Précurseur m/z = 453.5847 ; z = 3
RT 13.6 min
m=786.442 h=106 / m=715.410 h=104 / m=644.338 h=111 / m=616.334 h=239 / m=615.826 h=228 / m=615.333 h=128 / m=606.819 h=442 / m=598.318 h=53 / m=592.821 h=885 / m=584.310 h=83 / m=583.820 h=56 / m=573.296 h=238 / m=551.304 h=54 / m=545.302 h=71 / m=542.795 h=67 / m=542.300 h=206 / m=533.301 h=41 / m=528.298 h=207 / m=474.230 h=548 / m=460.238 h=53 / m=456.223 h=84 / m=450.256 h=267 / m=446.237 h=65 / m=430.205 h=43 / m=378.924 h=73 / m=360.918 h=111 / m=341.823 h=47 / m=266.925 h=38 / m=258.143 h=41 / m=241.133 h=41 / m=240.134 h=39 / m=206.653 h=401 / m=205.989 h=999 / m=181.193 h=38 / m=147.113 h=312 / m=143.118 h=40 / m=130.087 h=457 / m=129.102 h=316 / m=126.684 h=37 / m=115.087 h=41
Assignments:
mz,ion
147.113,y1 +K
460.238,y4 +PSE
616.334,y5 +R
715.410,y6 +V
786.442,y7 +A
474.230,b4
573.296,b5 +V
644.338,b6 +A
450.256,b8 2+ +VR
542.300,b10 2+ +PS
606.819,b11 2+ +E
129.102,y1-H2O
130.087,y1-NH3
258.143,y2-H2O
528.298,y10-H2O 2+
592.821,y11-H2O 2+
456.223,b4-H2O
533.301,b10-H2O 2+
598.318,b11-NH3 2+
446.237,a4
545.302,a5
ID: RETSVAVRPSEK
Posterior probability: 0.99
Modified residues: none
Monoisotopic mass: 1357.7314 Da
Error: +0.7 ppm
Explained intensity: 65%
Bond coverage: 7 of 11
Order not shown by the fragments: R1-S4, P9-S10

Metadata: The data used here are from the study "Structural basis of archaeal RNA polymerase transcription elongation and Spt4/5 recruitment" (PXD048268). The biological material was derived from Pyrococcus furiosus. Structure-function study of archaeal RNA polymerase and Spt4/5 in Pyrococcus furiosus. Affinity purification-mass spectrometry compared His-tagged RNA polymerase (rpoD-tagged strain) pulldowns with a His-tag-only control strain to identify interacting proteins, four replicates each. Sample details: strain: HisOnly; material: His-tag affinity eluate from cell lysate; genotype: plasmid expressing 6xHis-tag only; treatment: pulldown bait: His-tag only (control); time: 12 hours growth; medium: half-strength SME with yeast extract, peptone, pyruvate; setting: 95 °C, anaerobic. The digesting enzyme was trypsin. MS instrument: Q Exactive HF.